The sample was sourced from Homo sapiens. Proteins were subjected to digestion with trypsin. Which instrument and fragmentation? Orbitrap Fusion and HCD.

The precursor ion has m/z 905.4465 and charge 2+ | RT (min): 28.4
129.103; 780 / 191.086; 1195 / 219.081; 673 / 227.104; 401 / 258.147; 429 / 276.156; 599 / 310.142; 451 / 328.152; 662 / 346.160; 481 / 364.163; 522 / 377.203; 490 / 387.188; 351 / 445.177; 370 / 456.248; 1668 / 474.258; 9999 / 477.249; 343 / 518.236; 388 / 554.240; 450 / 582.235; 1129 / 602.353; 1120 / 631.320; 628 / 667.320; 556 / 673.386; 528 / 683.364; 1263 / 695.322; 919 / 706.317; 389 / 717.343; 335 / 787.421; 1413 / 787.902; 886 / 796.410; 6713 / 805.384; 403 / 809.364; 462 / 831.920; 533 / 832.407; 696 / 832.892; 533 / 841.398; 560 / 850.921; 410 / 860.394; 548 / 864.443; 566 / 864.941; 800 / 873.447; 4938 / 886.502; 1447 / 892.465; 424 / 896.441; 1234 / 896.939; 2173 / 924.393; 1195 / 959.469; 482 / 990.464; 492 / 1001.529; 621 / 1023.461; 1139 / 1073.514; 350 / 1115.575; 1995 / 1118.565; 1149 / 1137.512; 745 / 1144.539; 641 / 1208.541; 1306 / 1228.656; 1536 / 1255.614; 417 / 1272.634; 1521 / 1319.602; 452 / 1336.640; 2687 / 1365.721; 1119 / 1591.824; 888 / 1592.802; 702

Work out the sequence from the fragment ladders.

Charge 2+ and m/z 905.4465 put the neutral mass of the precursor at 1808.878 Da.

y series, C-terminal residue first, counted from water plus a proton (19.018):
y2 276.156: +257.138 = perhaps E + K, or R + T (order unknown)
y3 377.203: +101.047 = T
y4 474.258: +97.055 = P
y5 602.353: +128.095 = K
y6 673.386: +71.033 = A
y8 886.502: +213.116 = perhaps G + R, or N + V (order unknown)
y9 1001.529: +115.027 = D
y10 1115.575: +114.046 = N
y11 1228.656: +113.081 = L/I
y12 1365.721: +137.065 = H
y14 1591.824: +226.103 = perhaps E + P (order unknown)
Remaining mass between the last y ion and MH+: 218.06 = perhaps A + M(+15.99), or M + S (order unknown)

From a start of one proton (1.007), the b ions read from the N-terminal end:
b2 219.081: +218.074 = perhaps A + M(+15.99), or M + S (order unknown)
b4 445.177: +226.096 = perhaps E + P (order unknown)
b5 582.235: +137.058 = H
b6 695.322: +113.087 = L/I
b7 809.364: +114.042 = N
b8 924.393: +115.029 = D
b9 1023.461: +99.068 = V
b10 1137.512: +114.051 = N
b11 1208.541: +71.029 = A
b12 1336.640: +128.099 = K

Sequence with mass gaps: <218.074><226.096>HLNDVNAKPT<257.138>. Read L as L or I.

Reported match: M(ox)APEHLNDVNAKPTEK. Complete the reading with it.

218.074 = M(ox)A (calculated 218.073)
226.096 = PE (calculated 226.095)
257.138 = EK (calculated 257.138)
The whole peptide comes to 1808.873 Da, against 1808.878 measured.

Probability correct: 0.99
Assigned peaks: y2 = 276.156, y3 = 377.203, y4 = 474.258, y5 = 602.353, y6 = 673.386, y8 = 886.502, y9 = 1001.529, y10 = 1115.575, y11 = 1228.656, y12 = 1365.721, y12++ = 683.364, y14 = 1591.824, y14++ = 796.410, y15++ = 831.920, b2 = 219.081, b4 = 445.177, b5 = 582.235, b6 = 695.322, b7 = 809.364, b8 = 924.393, b9 = 1023.461, b10 = 1137.512, b11 = 1208.541, b12 = 1336.640, b13++ = 717.343, y1-H2O = 129.103, y2-H2O = 258.147, y4-H2O = 456.248, y14-NH3++ = 787.902, b5-CH4SO = 518.236, b6-CH4SO = 631.320, b8-CH4SO = 860.394, b11-CH4SO = 1144.539, b12-CH4SO = 1272.634, b12-NH3 = 1319.602, a2 = 191.086, a5 = 554.240, precursor-CH4SO++ = 873.447, precursor-H2O++ = 896.441, precursor-NH3++ = 896.939, internal PE = 227.104, internal PTE-H2O = 310.142, internal PTE = 328.152, internal PEH = 364.163, internal PEHL = 477.249, internal PEHLND = 706.317